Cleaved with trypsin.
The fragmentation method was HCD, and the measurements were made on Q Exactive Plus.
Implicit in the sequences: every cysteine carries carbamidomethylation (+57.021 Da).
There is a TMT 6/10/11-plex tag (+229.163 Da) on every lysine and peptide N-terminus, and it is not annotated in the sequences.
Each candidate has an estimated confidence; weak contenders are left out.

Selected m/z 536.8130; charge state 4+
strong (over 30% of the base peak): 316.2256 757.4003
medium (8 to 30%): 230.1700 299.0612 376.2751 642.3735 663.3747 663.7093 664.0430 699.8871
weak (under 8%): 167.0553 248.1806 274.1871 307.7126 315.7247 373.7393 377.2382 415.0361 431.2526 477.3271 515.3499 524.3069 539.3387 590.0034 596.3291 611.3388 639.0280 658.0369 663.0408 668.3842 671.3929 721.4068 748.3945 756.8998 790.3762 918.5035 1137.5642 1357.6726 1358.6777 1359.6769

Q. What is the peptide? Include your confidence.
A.
#1 FFSLSKDDDVRK, probability 99%

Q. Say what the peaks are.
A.
  376.2751 y1
  316.2256 y3++
  373.7393 y4++
  431.2526 y5++
  590.0034 y11+++
  377.2382 b1
  524.3069 b2
  611.3388 b3
  642.3735 b7++
  699.8871 b8++
  757.4003 b9++
  515.3499 y2-NH3
  307.7126 y3-NH3++
  748.3945 b9-H2O++
  230.1700 intact tag

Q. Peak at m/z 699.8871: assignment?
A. The identity of the m/z 699.8871 peak is b8++: the first 8 residues (FFSLSKDD), charge 2+.

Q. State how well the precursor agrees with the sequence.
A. The calculated value is m/z 536.8134, and the resulting error is -0.8 ppm.

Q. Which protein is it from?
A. 40S ribosomal protein S6 (CTHT_0005340, G0RY43, Chaetomium thermophilum), residues 144 to 155.